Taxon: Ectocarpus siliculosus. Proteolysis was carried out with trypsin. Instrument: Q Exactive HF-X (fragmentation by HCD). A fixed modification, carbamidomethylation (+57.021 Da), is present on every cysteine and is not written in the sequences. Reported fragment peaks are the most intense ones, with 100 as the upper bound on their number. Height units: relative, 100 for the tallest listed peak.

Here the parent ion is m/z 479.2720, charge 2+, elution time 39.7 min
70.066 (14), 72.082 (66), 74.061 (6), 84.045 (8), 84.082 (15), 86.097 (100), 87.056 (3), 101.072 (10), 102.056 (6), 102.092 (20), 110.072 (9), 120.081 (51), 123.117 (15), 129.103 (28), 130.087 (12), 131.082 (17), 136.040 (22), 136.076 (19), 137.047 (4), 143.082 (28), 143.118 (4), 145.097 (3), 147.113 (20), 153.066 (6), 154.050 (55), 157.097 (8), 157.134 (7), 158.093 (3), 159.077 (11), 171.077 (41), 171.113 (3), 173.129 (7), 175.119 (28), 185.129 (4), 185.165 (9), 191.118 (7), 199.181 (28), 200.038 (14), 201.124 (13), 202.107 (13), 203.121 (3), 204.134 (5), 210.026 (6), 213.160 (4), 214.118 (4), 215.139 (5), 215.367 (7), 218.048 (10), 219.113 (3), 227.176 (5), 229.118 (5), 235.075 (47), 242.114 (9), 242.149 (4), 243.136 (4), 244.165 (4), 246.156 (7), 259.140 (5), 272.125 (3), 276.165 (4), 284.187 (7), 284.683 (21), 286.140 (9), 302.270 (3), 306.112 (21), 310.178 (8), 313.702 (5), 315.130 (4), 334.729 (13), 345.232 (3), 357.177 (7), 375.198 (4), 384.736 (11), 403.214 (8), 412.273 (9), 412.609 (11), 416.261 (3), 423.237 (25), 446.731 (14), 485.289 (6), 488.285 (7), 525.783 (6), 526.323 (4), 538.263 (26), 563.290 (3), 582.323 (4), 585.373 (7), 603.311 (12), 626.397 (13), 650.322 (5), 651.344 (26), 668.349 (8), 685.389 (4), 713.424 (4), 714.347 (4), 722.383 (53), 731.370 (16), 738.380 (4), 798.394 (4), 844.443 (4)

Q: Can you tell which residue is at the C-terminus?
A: R, arginine.

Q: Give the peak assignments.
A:
175.119	y(1)
246.156	y(2)
375.198	y(3)
488.285	y(4)
603.311	y(5)
731.370	y(6)
227.176	b(2)
158.093	y(1)-NH3
714.347	y(6)-NH3
199.181	a(2)
84.045	immonium E-H2O
86.097	immonium L/I
101.072	immonium Q
102.056	immonium E

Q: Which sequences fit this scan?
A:
1) ILQDIEAR (prob. 0.99)
Another precursor seems to contribute: SM(+15.99)AIDFTR (2+), giving b(2) 235.075, y(2) 276.165, b(3) 306.112, y(3) 423.237, y(4) 538.263, y(5) 651.344, y(6) 722.383